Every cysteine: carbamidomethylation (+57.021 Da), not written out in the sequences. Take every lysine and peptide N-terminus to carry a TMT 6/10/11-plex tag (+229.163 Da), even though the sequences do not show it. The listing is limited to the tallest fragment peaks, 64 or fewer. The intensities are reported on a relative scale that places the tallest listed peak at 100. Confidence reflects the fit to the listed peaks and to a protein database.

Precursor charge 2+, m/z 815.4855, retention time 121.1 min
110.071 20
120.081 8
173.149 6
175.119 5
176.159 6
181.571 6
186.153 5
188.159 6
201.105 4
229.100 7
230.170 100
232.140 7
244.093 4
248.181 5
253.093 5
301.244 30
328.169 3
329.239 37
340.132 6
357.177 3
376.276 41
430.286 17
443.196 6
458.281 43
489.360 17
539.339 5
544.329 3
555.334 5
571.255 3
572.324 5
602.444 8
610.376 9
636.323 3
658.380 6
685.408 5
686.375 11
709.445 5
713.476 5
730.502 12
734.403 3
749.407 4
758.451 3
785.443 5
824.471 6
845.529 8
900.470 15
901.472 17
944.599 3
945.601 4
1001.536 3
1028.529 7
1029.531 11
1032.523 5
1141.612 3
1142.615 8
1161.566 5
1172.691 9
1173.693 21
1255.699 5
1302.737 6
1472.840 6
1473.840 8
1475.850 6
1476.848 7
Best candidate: VEPMVDQLLK, almost certain, 99%
PTMs: only the fixed ones | Monoisotopic mass: 1628.9577 Da | Precursor mass error: -0.8 ppm | Matched intensity: 65% | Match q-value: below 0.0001 | Observed mass: 1628.956 Da | Order not shown by the fragments: none
Assignments:
110.071 20 ?
120.081 8 ?
173.149 6 ?
175.119 5 ?
176.159 6 ?
181.571 6 ?
186.153 5 ?
188.159 6 ?
201.105 4 int. PM-CO
229.100 7 int. PM
230.170 100 intact tag
232.140 7 ?
244.093 4 int. DQ
248.181 5 ?
253.093 5 ?
301.244 30 a1
328.169 3 int. PMV
329.239 37 b1
340.132 6 ?
357.177 3 int. DQL
376.276 41 y1
430.286 17 a2
443.196 6 int. PMVD
458.281 43 b2
489.360 17 y2
539.339 5 ?
544.329 3 ?
555.334 5 b3
571.255 3 int. PMVDQ
572.324 5 ?
602.444 8 y3
610.376 9 ?
636.323 3 ?
658.380 6 a4
685.408 5 ?
686.375 11 b4
709.445 5 ?
713.476 5 y4-NH3
730.502 12 y4
734.403 3 ?
749.407 4 ?
758.451 3 ?
785.443 5 b5
824.471 6 ?
845.529 8 y5
900.470 15 b6
901.472 17 b6 13C
944.599 3 y6
945.601 4 ?
1001.536 3 ?
1028.529 7 b7
1029.531 11 ?
1032.523 5 ?
1141.612 3 b8
1142.615 8 ?
1161.566 5 ?
1172.691 9 y8
1173.693 21 ?
1255.699 5 ?
1302.737 6 ?
1472.840 6 ?
1473.840 8 ?
1475.850 6 ?
1476.848 7 ?

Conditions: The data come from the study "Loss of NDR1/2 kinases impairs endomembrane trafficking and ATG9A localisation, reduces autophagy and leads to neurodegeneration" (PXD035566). The sample derives from Mus musculus. The study asks how loss of the kinases NDR1 and NDR2 in neurons affects brain proteostasis, endocytosis and autophagy. Hippocampi from five neuron-specific Ndr1/2 double knockout mice and five control littermates at postnatal day 20 were TMT 10-plex labelled and analysed for total proteome and phosphoproteome. Only two runs are deposited: one high-pH fraction of the total proteome acquired with two fragmentation methods. Experimental condition: strain: C57BL/6J background; material: hippocampus; time: postnatal day 20; extract: total proteome (phospho-enrichment flow-through), high-pH reversed-phase fraction; tmt mix: 5 control and 5 Ndr1/2 double knockout hippocampi; fraction: high-pH fraction 4. Proteins were proteolysed with trypsin. These are HCD spectra acquired on Orbitrap Eclipse.